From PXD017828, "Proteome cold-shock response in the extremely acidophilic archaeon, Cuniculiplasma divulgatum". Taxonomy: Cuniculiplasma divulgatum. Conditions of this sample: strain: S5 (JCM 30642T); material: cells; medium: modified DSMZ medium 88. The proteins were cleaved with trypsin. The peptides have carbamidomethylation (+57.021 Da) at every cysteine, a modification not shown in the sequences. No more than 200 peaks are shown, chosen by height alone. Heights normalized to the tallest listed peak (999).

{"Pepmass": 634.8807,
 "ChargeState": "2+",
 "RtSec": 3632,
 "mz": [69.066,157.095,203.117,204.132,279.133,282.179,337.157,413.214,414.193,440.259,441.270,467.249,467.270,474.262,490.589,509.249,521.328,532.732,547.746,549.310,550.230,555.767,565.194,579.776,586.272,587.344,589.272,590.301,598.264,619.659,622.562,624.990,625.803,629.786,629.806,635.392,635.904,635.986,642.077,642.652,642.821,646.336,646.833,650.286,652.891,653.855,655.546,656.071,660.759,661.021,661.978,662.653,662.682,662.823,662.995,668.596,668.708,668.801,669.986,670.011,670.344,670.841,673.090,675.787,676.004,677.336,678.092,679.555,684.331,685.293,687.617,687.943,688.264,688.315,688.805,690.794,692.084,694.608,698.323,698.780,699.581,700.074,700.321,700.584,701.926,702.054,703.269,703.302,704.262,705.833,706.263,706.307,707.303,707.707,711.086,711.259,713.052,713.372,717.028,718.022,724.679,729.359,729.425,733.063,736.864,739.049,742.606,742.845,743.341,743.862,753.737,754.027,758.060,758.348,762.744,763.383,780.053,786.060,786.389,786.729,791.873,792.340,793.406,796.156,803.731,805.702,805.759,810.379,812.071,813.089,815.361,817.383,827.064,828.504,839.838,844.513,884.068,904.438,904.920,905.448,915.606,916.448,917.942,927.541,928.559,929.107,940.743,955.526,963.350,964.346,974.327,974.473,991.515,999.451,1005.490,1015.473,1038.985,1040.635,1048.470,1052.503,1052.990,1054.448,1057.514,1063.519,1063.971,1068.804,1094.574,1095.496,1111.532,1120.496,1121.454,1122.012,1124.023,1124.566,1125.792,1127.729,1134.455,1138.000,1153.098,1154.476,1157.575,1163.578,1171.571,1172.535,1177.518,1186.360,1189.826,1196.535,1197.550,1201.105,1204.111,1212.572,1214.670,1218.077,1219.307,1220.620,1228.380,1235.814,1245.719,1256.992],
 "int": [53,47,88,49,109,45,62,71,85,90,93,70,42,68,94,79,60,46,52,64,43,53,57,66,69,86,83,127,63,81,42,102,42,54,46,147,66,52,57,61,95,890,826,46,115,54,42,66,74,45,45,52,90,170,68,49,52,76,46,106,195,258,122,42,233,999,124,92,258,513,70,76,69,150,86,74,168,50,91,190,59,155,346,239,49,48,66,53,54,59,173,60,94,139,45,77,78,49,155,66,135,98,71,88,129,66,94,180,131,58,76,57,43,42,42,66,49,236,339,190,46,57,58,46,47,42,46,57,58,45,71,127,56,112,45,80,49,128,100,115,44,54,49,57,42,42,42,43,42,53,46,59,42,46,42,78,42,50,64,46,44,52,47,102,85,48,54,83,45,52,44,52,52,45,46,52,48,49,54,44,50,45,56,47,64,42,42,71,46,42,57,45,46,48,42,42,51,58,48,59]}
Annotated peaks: b4 441.270 | y7 729.425 | y8 828.504 | y10 1040.635
Assignment: DILVVSPGLTVR
Match confidence: toss-up, 60%
Alternative assignments: none